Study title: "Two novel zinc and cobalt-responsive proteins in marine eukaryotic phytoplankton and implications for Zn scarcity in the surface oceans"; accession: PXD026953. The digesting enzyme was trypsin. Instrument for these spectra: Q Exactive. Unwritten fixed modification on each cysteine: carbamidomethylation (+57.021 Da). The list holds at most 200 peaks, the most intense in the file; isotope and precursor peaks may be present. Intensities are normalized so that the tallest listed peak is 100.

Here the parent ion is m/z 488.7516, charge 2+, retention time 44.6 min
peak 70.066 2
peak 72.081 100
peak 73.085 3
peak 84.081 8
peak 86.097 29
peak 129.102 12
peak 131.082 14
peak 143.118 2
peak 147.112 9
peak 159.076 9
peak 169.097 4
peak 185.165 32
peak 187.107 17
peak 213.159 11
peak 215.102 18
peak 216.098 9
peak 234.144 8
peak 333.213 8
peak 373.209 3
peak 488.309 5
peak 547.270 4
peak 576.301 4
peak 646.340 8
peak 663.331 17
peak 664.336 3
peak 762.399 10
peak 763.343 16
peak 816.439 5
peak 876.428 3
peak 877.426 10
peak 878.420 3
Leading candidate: VDVSGADVSK
Assignment confidence: firm
Elemental formula: C40H69N11O17
Bonds covered: 7 of 9
From protein: 60S ribosomal protein L6 (RL6, B8CBR7)
Peaks accounted for: [(147.112, "y1"), (234.144, "y2"), (333.213, "y3"), (576.301, "y6"), (663.331, "y7"), (762.399, "y8"), (877.426, "y9"), (215.102, "b2"), (129.102, "y1-H2O"), (187.107, "a2"), (216.098, "internal-SGA"), (72.081, "Imm-V"), (84.081, "Imm-K-NH3"), (73.085, "Imm-V isotope"), (664.336, "y7 isotope")]